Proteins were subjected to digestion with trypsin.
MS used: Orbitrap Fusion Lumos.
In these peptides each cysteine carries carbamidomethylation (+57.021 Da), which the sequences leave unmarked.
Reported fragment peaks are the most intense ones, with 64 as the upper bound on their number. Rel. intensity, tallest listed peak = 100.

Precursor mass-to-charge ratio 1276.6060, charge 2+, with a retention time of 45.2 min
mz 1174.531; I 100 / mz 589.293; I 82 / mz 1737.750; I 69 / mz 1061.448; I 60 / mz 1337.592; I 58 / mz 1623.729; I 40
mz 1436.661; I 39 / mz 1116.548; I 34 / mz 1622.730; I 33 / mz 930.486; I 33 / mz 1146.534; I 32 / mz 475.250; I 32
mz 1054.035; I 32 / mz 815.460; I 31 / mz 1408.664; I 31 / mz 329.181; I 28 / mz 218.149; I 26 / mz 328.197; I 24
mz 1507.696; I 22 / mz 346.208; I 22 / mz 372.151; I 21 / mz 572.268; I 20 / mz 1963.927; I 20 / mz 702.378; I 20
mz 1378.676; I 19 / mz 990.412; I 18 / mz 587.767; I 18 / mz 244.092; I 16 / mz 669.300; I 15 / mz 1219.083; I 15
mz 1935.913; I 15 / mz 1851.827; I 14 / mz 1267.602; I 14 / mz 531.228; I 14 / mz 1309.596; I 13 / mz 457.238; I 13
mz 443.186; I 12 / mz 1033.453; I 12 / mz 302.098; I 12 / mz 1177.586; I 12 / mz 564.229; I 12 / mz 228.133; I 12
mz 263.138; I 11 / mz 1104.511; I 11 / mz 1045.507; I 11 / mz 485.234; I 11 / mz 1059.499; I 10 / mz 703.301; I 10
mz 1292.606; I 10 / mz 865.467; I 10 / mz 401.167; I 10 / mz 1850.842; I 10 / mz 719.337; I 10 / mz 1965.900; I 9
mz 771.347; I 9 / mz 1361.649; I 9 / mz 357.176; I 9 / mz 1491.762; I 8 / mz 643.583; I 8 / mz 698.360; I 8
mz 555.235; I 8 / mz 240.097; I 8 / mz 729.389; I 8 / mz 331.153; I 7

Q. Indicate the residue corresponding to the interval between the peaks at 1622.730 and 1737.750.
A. Subtraction gives 115.020, which matches the residue mass of aspartate (D) (115.027).

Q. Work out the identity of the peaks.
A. 218.149 is y2 +AK | 346.208 is y3 +Q | 475.250 is y4 +E | 589.293 is y5 +N | 702.378 is y6 +I | 815.460 is y7 +L | 930.486 is y8 +D | 1045.507 is y9 +D | 1116.548 is y10 +A | 1378.676 is y12 +YV | 1491.762 is y13 +I | 1054.035 is y19 2+ | 1219.083 is y22 2+ +TND | 703.301 is b6 | 990.412 is b9 +ESA | 1061.448 is b10 +A | 1174.531 is b11 +I | 587.767 is b11 2+ | 1337.592 is b12 +Y | 669.300 is b12 2+ | 1436.661 is b13 +V | 1507.696 is b14 +A | 1622.730 is b15 +D | 1737.750 is b16 +D | 1850.842 is b17 +L | 1963.927 is b18 +I | 328.197 is y3-H2O | 329.181 is y3-NH3 | 457.238 is y4-H2O | 572.268 is y5-NH3 | 1361.649 is y12-NH3 | 1033.453 is a10 | 1146.534 is a11 | 1309.596 is a12 | 1408.664 is a13 | 1935.913 is a18 | 1267.602 is precursor-H2O 2+ | 228.133 is internal-IN | 244.092 is internal-NE | 263.138 is internal-YV | 302.098 is internal-ADD | 357.176 is internal-INE | 372.151 is internal-NEQ | 401.167 is internal-VADD | 443.186 is internal-NEQA | 485.234 is internal-INEQ | 1623.729 is b15 M+1

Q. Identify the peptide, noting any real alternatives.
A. {"DTNDTRESAAIYVADDLINEQAK": 0.99}

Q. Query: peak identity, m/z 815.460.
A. m/z 815.460 represents y7, namely the last 7 residues (LINEQAK), charge 1+.

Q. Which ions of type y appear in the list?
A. y2, y3, y4, y5, y6, y7, y8, y9, y10, y12, y13, y19 and y22.